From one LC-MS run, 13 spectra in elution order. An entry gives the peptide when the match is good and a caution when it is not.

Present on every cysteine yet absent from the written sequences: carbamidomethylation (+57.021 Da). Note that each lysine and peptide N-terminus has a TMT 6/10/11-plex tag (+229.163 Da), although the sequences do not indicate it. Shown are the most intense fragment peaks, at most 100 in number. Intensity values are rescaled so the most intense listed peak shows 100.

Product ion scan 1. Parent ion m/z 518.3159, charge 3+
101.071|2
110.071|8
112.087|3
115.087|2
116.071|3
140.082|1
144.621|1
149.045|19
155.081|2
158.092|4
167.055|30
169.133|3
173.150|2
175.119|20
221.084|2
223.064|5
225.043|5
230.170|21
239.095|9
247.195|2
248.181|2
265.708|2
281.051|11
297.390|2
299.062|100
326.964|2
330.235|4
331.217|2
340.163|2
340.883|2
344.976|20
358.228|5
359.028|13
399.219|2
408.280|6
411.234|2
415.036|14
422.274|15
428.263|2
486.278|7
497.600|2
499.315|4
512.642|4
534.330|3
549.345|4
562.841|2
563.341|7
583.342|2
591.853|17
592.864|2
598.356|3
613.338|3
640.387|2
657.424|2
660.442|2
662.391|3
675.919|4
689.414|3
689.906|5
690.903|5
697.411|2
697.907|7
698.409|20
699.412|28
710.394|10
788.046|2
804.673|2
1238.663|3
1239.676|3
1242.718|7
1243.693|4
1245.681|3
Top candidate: QQKPGQGPVR [99%]
Theoretical neutral mass: 1551.9251 Da; Precursor error: +0.5 ppm; Cleavages seen: 9 of 9; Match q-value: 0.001; Order taken from the database: none
Peak identities:
230.170 → intact tag
175.119 → y1
591.853 → b7(2+)
422.274 → b3(2+)
710.394 → y7
486.278 → b2
563.341 → b6(2+)
358.228 → b1
689.906 → b9(2+)
499.315 → b5(2+)
512.642 → precursor-NH3(3+)
158.092 → y1-NH3
330.235 → a1
598.356 → y9(2+)
112.087 → imm R-NH3
613.338 → y6
534.330 → y8(2+)
411.234 → y4-NH3
428.263 → y4
101.071 → imm Q
583.342 → b7-NH3(2+)
340.163 → internal PGQG
640.387 → b8(2+)

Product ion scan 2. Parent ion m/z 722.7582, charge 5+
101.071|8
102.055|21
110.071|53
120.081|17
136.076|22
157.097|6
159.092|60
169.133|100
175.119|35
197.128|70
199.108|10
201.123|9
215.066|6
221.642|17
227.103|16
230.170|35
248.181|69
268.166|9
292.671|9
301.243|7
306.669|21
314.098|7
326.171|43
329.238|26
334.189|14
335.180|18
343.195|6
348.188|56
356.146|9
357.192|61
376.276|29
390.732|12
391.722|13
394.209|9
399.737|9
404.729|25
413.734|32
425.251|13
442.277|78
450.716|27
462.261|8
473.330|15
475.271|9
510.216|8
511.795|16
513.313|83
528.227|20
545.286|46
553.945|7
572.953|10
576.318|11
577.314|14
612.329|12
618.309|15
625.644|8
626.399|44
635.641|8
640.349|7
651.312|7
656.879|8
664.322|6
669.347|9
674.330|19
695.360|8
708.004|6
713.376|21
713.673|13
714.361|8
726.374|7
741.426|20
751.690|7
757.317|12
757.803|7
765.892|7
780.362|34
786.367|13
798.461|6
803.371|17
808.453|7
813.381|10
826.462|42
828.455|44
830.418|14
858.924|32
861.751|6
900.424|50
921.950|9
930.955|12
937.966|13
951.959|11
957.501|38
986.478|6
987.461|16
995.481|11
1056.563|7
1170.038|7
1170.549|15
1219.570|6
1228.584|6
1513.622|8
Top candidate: SGTHTLPVEQGDMQGHFSMSVPVESDIAPVAR at M+1 [95%]
Theoretical neutral mass: 3607.7602 Da; Cleavages seen: 21 of 31; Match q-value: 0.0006; Order taken from the database: S1-T3, G11-D12, M13-H16, F17-S18, M19-S20, P29-A31
Peak identities:
169.133 → internal PV-CO
513.313 → y5
442.277 → y4
197.128 → internal PV
357.192 → b5(2+)
348.188 → b5-H2O(2+)
110.071 → imm H
828.455 → y8
626.399 → y6
326.171 → internal PVE
826.462 → b6
957.501 → y9
230.170 → intact tag
175.119 → y1
413.734 → b6(2+)
404.729 → b6-H2O(2+)
306.669 → b4(2+)
713.376 → b5
102.055 → imm E
528.227 → internal PVESD
741.426 → y7
120.081 → imm F
221.642 → y4(2+)
511.795 → b8(2+)
1170.549 → b20-H2O(2+)+i
577.314 → y11(2+)
713.673 → b18(3+)
786.367 → b20(3+)
425.251 → y4-NH3
612.329 → b4
576.318 → b9(2+)
475.271 → b3
268.166 → internal APV
635.641 → b16(3+)
101.071 → imm Q
695.360 → b5-H2O
462.261 → b7(2+)
808.453 → b6-H2O
640.349 → b10(2+)
1170.038 → b20-H2O(2+)
1056.563 → y10
726.374 → b12(2+)
1228.584 → b21(2+)
1219.570 → b21-H2O(2+)

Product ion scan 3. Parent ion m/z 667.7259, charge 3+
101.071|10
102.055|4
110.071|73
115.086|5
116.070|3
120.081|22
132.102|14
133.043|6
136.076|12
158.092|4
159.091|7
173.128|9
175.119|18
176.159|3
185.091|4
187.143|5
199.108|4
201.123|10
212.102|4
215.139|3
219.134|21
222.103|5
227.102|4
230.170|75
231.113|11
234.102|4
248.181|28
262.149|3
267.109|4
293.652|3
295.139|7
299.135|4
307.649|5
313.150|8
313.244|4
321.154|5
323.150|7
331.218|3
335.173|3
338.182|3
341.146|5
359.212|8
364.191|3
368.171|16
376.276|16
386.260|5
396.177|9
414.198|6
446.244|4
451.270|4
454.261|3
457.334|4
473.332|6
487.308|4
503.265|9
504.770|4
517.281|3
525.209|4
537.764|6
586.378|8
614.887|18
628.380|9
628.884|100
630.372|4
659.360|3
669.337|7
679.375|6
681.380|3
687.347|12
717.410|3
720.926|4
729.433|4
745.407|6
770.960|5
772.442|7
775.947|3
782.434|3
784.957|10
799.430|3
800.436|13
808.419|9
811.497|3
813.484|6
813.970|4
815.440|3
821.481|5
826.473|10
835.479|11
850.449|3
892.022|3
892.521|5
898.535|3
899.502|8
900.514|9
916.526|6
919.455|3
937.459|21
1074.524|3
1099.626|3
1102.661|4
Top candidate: ESGPSLVKPSQTLSL [99%]
Theoretical neutral mass: 2000.1560 Da; Precursor error: -0.0 ppm; Cleavages seen: 12 of 14; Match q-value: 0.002; Order taken from the database: P4-S5, P9-S10
Peak identities:
628.884 → b8(2+)
230.170 → intact tag
219.134 → y2
132.102 → y1
800.436 → b6
687.347 → b5
835.479 → b12(2+)
826.473 → b12-H2O(2+)
784.957 → b11(2+)
201.123 → y2-H2O
101.071 → imm Q
503.265 → b3
359.212 → b1
899.502 → b7
313.150 → internal PSQ
669.337 → b5-H2O
295.139 → internal PSQ-H2O
772.442 → a6
414.198 → internal PSQT
745.407 → y7
892.521 → b13(2+)+i
720.926 → b10(2+)
446.244 → b2
102.055 → imm E
1102.661 → y8
892.022 → b13(2+)
331.218 → a1
775.947 → b11-H2O(2+)

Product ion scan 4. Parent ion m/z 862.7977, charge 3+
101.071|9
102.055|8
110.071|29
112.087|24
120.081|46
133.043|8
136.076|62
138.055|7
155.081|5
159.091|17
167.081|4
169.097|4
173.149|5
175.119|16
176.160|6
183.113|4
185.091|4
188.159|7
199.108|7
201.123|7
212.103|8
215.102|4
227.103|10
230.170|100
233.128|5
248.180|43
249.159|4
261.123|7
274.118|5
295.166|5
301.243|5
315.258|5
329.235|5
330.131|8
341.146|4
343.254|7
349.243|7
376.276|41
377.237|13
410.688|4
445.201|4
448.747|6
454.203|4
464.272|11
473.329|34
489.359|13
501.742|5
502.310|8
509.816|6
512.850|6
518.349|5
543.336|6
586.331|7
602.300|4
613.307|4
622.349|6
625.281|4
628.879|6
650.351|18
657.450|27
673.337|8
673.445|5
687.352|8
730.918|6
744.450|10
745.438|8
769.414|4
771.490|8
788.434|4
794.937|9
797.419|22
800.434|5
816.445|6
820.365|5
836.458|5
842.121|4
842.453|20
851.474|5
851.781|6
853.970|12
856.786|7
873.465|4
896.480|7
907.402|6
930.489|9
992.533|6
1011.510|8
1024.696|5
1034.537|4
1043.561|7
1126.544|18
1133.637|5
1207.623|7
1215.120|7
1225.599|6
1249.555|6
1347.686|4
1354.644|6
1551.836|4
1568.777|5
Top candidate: FSWFVDDVEVNTATTKP(ox)R [35%]
Peak identities:
230.170 → intact tag
136.076 → y2-NH3(2+)
120.081 → imm F
112.087 → imm R-NH3
797.419 → b4
1126.544 → b7
650.351 → b3
159.091 → imm W
175.119 → y1
377.237 → b1
464.272 → b2
102.055 → imm E
1011.510 → b6
330.131 → internal VDD
896.480 → b5
856.786 → precursor-H2O(3+)
349.243 → a1
622.349 → a3
730.918 → y11(2+)
1225.599 → b8
1354.644 → b9
1133.637 → y8
788.434 → y12(2+)

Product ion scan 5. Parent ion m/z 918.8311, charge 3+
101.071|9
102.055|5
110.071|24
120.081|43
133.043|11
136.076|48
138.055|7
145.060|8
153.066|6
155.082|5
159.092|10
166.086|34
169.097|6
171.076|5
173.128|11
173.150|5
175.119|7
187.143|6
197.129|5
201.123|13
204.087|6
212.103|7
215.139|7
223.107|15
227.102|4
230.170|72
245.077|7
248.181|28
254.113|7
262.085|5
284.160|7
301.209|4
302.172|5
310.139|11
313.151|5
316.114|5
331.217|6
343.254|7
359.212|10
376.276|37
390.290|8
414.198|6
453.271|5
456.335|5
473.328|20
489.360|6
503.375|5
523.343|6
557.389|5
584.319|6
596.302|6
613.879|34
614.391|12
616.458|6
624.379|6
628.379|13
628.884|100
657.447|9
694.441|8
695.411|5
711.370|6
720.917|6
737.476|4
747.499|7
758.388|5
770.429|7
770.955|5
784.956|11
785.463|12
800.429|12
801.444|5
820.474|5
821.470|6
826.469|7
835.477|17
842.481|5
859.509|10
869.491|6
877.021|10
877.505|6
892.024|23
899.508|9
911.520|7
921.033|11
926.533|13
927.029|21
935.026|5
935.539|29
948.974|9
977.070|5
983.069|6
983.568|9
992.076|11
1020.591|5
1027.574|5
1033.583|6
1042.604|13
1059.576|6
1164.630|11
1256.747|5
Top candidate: AVVEVDESGTQAAAATGMVITFK at M+1 [65%]
Peak identities:
230.170 → intact tag
120.081 → imm F
376.276 → y1
628.379 → b4
101.071 → imm Q
523.343 → y2
102.055 → imm E
842.481 → b6
737.476 → y4
301.209 → b1

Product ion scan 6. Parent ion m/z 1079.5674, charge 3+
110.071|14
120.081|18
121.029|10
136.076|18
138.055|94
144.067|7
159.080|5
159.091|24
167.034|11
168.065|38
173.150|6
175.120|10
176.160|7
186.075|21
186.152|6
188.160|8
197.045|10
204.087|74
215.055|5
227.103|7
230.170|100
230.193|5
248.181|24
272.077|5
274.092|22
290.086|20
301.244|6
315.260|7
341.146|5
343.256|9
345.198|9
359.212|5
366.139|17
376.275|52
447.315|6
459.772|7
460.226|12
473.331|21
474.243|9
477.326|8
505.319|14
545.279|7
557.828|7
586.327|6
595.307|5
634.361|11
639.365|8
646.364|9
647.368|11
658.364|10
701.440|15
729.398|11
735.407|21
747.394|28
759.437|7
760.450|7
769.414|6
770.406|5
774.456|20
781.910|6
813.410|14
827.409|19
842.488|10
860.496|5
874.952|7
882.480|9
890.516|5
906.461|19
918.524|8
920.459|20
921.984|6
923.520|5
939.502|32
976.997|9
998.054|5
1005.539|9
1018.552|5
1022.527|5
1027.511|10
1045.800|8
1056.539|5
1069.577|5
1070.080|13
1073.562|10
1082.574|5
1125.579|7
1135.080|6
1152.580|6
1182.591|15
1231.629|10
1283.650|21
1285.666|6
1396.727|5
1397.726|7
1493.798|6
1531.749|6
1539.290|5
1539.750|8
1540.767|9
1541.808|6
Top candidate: EDALALYTSEAFSTNFKDPETAK at M+1 [70%]; EDALALYTSEAFSTN(deam)FKDPETAK [30%]
A deamidated peptide is hard to tell from a heavier isotope of the unmodified one.
Peak identities (top candidate):
230.170 → intact tag
376.275 → y1
774.456 → y5
136.076 → imm Y
120.081 → imm F
729.398 → b5
658.364 → b4
1073.562 → precursor-NH3(3+)
842.488 → b6
1231.629 → b18(2+)
1005.539 → b7
474.243 → b2
1540.767 → b12
545.279 → b3
447.315 → y2
1056.539 → y15-H2O(2+)
359.212 → b1

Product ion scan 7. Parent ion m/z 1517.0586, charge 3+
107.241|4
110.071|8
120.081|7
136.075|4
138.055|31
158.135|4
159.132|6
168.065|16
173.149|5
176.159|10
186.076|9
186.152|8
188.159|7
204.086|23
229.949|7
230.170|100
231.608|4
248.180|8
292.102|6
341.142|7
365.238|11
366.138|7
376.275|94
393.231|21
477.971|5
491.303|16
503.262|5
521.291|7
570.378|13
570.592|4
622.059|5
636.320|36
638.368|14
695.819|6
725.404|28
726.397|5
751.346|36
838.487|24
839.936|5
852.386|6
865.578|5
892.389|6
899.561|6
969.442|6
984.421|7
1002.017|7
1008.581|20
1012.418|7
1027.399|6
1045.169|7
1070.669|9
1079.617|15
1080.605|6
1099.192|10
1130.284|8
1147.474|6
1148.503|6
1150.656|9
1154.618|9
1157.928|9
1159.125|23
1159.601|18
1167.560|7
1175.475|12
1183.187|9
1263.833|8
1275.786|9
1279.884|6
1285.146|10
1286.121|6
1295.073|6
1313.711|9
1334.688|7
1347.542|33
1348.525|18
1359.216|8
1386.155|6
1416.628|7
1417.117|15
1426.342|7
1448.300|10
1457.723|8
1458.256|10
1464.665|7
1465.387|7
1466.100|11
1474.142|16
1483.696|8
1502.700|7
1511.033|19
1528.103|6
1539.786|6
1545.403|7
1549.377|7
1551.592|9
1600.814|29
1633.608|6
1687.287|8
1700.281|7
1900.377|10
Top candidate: YQDDTCYGDAGSAFVVHDKEDDTWYAAGILSFDK at M+2 [99%]
Theoretical neutral mass: 4546.1520 Da; Cleavages seen: 22 of 33; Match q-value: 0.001; Order taken from the database: G8-D9, A10-V15, H17-D18, K19-D21, T23-W24, G28-I29
Peak identities:
230.170 → intact tag
376.275 → y1
751.346 → b4
636.320 → b3
1347.542 → b9
1600.814 → y25(2+)
725.404 → y4
838.487 → y5
1159.125 → y16(2+)
393.231 → b1
1008.581 → y7
1474.142 → b22(2+)
491.303 → y2
1079.617 → y8
638.368 → y3
1175.475 → b7
365.238 → a1
1285.146 → y18(2+)
1313.711 → y10
1150.656 → y9
110.071 → imm H
1416.628 → b21(2+)
521.291 → b2
1012.418 → b6
1334.688 → y19(2+)
120.081 → imm F
984.421 → a6
852.386 → b5
1286.121 → b19-NH3(2+)
136.075 → imm Y

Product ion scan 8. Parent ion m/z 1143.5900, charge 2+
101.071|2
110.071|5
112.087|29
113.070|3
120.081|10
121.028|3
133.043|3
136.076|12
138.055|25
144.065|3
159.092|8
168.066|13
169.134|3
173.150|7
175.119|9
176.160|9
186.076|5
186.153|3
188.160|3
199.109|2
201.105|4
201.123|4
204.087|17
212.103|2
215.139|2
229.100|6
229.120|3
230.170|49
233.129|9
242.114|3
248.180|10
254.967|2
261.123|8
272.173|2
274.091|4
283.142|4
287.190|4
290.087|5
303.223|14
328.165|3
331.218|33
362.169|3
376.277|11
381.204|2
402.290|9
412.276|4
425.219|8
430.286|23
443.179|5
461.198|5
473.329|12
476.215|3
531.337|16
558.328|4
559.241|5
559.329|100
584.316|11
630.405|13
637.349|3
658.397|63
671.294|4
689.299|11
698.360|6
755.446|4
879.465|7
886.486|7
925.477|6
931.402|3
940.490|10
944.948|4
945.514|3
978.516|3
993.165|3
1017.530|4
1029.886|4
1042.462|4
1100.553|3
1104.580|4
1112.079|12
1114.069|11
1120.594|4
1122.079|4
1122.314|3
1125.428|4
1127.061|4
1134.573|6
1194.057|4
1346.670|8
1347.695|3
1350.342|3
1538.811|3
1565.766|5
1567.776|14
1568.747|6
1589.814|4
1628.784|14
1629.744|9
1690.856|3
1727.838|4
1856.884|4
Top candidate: TVEVPMMSIGDLVTPYFR at M+2 [90%]
Theoretical neutral mass: 2283.1846 Da; Cleavages seen: 8 of 17; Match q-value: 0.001; Order taken from the database: S8-F17
Peak identities:
559.329 → b3
658.397 → b4
230.170 → intact tag
331.218 → b1
112.087 → imm R-NH3
430.286 → b2
531.337 → a3
303.223 → a1
630.405 → a4
136.076 → imm Y
120.081 → imm F
175.119 → y1
402.290 → a2
886.486 → b6
1017.530 → b7
755.446 → b5
412.276 → b2-H2O
362.169 → internal TPY

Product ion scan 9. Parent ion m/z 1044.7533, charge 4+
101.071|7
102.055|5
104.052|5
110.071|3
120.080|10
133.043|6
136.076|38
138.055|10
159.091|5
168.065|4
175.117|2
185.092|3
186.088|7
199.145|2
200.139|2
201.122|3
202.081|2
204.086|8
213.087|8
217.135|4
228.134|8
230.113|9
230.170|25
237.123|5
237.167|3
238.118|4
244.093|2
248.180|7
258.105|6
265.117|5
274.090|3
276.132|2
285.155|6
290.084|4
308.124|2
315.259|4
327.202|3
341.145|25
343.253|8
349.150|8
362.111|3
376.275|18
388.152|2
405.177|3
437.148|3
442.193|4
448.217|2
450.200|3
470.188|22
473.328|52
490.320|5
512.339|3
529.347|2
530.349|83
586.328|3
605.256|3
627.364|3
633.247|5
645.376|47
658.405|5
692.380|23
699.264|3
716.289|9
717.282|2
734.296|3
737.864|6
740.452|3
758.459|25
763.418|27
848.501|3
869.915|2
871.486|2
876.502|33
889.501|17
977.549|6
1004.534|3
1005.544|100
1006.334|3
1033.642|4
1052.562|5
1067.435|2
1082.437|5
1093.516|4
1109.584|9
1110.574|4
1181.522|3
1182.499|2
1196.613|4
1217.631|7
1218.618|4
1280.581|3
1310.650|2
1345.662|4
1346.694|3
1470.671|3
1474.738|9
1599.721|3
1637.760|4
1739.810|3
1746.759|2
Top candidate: IFSDALEP(ox)DQEYTYGQVVQFECNSGYMLDGPK at M+1 [99%]
Theoretical neutral mass: 4173.9593 Da; Cleavages seen: 17 of 31; Order taken from the database: S3-D4, P8-F20, E21-C22
Peak identities:
1005.544 → b7
530.349 → y3
473.328 → y2
645.376 → y4
136.076 → imm Y
876.502 → b6
763.418 → b5
230.170 → intact tag
758.459 → y5
692.380 → b4
376.275 → y1
889.501 → y6
120.080 → imm F
1109.584 → y8
343.253 → b1
349.150 → internal YGQ
228.134 → internal QV
101.071 → imm Q
186.088 → internal GQ
133.043 → imm C(cam)
977.549 → a7
285.155 → internal GQV
102.055 → imm E
490.320 → b2
237.123 → internal YT-CO
1052.562 → y7
265.117 → internal YT
104.052 → imm M
1196.613 → y9
315.259 → a1
327.202 → internal QVV
848.501 → a6
237.167 → y2(2+)
1599.721 → y12
512.339 → y3-H2O
627.364 → y4-H2O
362.111 → internal CNS
405.177 → internal QFE
437.148 → internal FEC
450.200 → internal TYGQ
740.452 → y5-H2O
199.145 → internal VV
448.217 → internal YGQV
202.081 → internal NS
1310.650 → y10
200.139 → internal QV-CO
244.093 → internal DQ
871.486 → y6-H2O
308.124 → internal SGY
276.132 → internal QF

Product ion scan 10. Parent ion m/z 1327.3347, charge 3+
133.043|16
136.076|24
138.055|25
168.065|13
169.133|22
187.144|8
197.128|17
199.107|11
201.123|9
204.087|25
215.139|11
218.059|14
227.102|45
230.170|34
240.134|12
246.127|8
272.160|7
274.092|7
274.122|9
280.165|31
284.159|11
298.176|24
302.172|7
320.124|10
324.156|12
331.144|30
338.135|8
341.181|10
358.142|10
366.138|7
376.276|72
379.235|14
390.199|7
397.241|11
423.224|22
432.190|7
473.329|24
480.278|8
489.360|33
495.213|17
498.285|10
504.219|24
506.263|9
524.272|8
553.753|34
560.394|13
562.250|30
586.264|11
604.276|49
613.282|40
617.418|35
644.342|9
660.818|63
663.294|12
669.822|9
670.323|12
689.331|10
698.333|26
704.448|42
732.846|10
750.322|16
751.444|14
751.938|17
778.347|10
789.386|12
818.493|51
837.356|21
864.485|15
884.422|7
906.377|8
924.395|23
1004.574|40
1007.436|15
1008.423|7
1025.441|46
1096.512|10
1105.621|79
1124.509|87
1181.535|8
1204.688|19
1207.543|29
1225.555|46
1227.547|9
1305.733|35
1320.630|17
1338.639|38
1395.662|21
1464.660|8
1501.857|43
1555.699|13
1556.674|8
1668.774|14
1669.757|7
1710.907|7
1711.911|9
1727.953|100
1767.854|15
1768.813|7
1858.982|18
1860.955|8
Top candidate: CGDTSSSTVTLGCLVSSYM(ox)PEPVTVTWNSGALK at M+1 [90%]
Theoretical neutral mass: 3977.9466 Da; Cleavages seen: 26 of 32; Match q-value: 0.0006; Order taken from the database: G2-D3, S16-M19, P20-E21, P22-V23
Peak identities:
1727.953 → y14
1124.509 → b9
1105.621 → y8
376.276 → y1
818.493 → y6
1225.555 → b10
1025.441 → b8
227.102 → internal PE
1501.857 → y12
704.448 → y5
1004.574 → y7
1338.639 → b11
617.418 → y4
1305.733 → y10
230.170 → intact tag
489.360 → y2
280.165 → internal PVT-H2O
562.250 → b3
331.144 → internal LGC
1207.543 → b10-H2O
136.076 → imm Y
298.176 → internal PVT
924.395 → b7
169.133 → internal PV-CO
423.224 → internal PEPV
837.356 → b6
1395.662 → b12
1204.688 → y9
1320.630 → b11-H2O
197.128 → internal PV
750.322 → b5
133.043 → imm C(cam)
1007.436 → b8-H2O
1767.854 → b15
864.485 → y14(2+)
218.059 → internal GC
1668.774 → b14
560.394 → y3
1555.699 → b13
324.156 → internal PEP
663.294 → b4
199.107 → internal PE-CO
215.139 → internal TL
284.159 → internal TVT-H2O
397.241 → internal PVTV
1096.512 → a9
320.124 → internal SSY-H2O
274.122 → internal CL
201.123 → internal TV
246.127 → internal CL-CO
906.377 → b7-H2O
524.272 → internal PEPVT
187.144 → internal TL-CO
338.135 → internal SSY
272.160 → internal TLG
390.199 → b1
302.172 → internal TVT
432.190 → internal TLGC

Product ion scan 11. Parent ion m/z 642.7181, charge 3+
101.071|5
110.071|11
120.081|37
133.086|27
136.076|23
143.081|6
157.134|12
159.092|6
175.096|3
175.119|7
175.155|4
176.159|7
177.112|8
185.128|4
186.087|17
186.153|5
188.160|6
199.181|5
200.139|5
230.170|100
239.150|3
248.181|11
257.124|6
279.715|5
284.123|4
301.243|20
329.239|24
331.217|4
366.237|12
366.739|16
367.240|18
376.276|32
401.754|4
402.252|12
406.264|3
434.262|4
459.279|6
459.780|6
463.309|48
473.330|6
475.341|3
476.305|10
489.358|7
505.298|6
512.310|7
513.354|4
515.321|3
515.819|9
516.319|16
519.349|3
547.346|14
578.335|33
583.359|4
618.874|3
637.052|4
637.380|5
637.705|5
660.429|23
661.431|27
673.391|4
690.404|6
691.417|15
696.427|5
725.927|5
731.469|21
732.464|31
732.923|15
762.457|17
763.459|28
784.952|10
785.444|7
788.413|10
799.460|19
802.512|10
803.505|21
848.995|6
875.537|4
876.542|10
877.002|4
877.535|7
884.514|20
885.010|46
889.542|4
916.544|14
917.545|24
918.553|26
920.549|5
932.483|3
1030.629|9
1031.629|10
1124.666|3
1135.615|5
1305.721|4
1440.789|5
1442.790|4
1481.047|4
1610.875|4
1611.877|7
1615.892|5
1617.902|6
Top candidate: no confident match

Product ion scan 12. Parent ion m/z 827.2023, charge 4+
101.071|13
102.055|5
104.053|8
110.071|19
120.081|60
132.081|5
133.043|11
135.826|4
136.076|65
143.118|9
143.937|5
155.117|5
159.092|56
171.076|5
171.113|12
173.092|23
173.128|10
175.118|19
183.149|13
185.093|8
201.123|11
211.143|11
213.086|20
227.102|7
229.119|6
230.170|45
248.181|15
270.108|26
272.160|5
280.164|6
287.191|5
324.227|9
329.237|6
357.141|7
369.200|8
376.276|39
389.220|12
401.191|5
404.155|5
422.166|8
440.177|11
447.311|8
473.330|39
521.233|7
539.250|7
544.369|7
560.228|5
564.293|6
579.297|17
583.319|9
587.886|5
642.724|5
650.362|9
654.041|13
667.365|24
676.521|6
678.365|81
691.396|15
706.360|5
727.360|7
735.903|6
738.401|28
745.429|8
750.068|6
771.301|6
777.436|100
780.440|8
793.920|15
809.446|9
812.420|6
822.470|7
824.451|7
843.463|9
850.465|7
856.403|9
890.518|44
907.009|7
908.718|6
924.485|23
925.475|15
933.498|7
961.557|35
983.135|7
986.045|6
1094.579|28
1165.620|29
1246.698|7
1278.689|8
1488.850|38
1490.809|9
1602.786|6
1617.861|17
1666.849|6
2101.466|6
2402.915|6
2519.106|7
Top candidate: EYGVVLAPDGSTVAVEPLLAGLWAGLQGHR at M+1 [99%]
Theoretical neutral mass: 3303.7819 Da; Cleavages seen: 15 of 29; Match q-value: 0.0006; Order taken from the database: E1-G3, P8-V15, P17-L18, G21-L22, G25-Q27, G28-H29
Peak identities:
777.436 → b5
678.365 → b4
136.076 → imm Y
159.092 → imm W
230.170 → intact tag
890.518 → b6
1488.850 → y14
961.557 → b7
1165.620 → y11
738.401 → y7
1094.579 → y10
270.108 → internal PDG
667.365 → y6
924.485 → y8
213.086 → internal PD
175.118 → y1
110.071 → imm H
1617.861 → y15
579.297 → b3
101.071 → imm Q
183.149 → internal PL-CO
171.113 → internal VA
389.220 → y11(3+)
211.143 → internal PL
201.123 → internal TV
173.128 → internal TV-CO
143.118 → internal VA-CO
809.446 → y15(2+)
583.319 → y11(2+)
324.227 → internal PLL
843.463 → y25(3+)
369.200 → y3
185.093 → internal PD-CO
1278.689 → y12
850.465 → y16-NH3(2+)
357.141 → internal PDGS
227.102 → internal EP
229.119 → internal VE
986.045 → y19-NH3(2+)
102.055 → imm E
272.160 → internal TVA

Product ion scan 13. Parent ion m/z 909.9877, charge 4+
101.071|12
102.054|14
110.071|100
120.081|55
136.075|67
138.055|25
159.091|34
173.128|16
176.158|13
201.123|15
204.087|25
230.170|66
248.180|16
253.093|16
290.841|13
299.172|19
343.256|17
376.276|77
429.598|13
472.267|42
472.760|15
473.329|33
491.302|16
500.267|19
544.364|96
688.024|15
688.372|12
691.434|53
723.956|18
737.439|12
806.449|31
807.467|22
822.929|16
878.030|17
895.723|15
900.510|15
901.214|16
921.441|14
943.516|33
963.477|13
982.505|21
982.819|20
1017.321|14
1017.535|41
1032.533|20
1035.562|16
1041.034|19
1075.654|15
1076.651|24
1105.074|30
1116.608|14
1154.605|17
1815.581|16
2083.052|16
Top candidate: LESEETVVLEAHGGQGTIQVSVTVHDFPAK at M+1 [60%]; LESEETVVLEAHGGQ(deam)GTIQVSVTVHDFPAK [15%]
A deamidated peptide is hard to tell from a heavier isotope of the unmodified one.
Peak identities (top candidate):
110.071 → imm H
544.364 → y3
376.276 → y1
230.170 → intact tag
120.081 → imm F
691.434 → y4
472.267 → y6(2+)
1017.535 → b7
943.516 → y6
806.449 → y5
982.505 → b26(3+)
343.256 → b1
173.128 → internal TV-CO
1035.562 → y18(2+)
253.093 → internal HD
201.123 → internal TV
102.054 → imm E
1116.608 → b8
688.372 → b4
101.071 → imm Q

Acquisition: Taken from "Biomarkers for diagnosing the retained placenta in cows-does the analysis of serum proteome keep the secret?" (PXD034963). This one is from Bos taurus. Recorded for this sample: material: serum; time: 12-24 h after calving; mixed groups: retained placenta and physiologic puerperium samples plus pooled internal standard. Proteolytic enzyme: trypsin. The mass spectrometer was Q Exactive.